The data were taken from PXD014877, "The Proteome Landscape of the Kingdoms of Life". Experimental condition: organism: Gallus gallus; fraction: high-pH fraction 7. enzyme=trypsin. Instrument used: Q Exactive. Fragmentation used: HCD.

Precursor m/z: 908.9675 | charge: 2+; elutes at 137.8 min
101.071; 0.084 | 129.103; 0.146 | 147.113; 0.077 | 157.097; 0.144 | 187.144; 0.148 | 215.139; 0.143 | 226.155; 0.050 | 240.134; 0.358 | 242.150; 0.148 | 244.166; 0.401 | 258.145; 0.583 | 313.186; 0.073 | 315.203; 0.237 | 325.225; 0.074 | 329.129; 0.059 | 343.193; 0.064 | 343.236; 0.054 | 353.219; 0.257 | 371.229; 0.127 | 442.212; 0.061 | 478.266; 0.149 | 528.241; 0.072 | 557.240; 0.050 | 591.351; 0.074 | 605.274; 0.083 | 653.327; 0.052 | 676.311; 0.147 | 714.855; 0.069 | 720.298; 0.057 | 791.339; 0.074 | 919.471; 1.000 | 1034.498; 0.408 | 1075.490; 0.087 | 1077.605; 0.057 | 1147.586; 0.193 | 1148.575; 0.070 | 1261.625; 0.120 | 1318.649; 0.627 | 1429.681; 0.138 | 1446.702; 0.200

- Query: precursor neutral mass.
  1815.920 Da, obtained as 2 × (m/z − 1.00728).

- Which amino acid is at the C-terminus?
  Lysine, symbol K.

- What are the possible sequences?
  GVTLQGNLDPC[+57.0215]ALYAPK
How sure: 0.99

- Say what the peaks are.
  147.11 y1+; 244.17 y2+; 315.20 y3+; 478.27 y4+; 591.35 y5+; 919.47 y8+; 1034.50 y9+; 1147.59 y10+; 1261.63 y11+; 1318.65 y12+; 1446.70 y13+; 157.10 b2+; 258.15 b3+; 371.23 b4+; 226.16 y2-H2O+; 1429.68 y13-NH3+; 714.86 y13-H2O++; 240.13 b3-H2O+; 353.22 b4-H2O+; 653.33 b7-NH3+; 129.10 a2+; 343.24 a4+; 187.14 TL-CO internal; 215.14 TL internal; 242.15 LQ internal; 329.13 PC[+57.0215]A internal; 442.21 PC[+57.0215]AL internal; 605.27 PC[+57.0215]ALY internal; 676.31 PC[+57.0215]ALYA internal; 101.07 Imm-Q

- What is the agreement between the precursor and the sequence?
  Expected m/z 908.9667; deviation +0.8 ppm.

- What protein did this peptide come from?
  Uroporphyrinogen decarboxylase (UROD, A0A8V1AC82, Gallus gallus), residues 393 to 409.

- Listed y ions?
  y1, y2, y3, y4, y5, y8, y9, y10, y11, y12 and y13.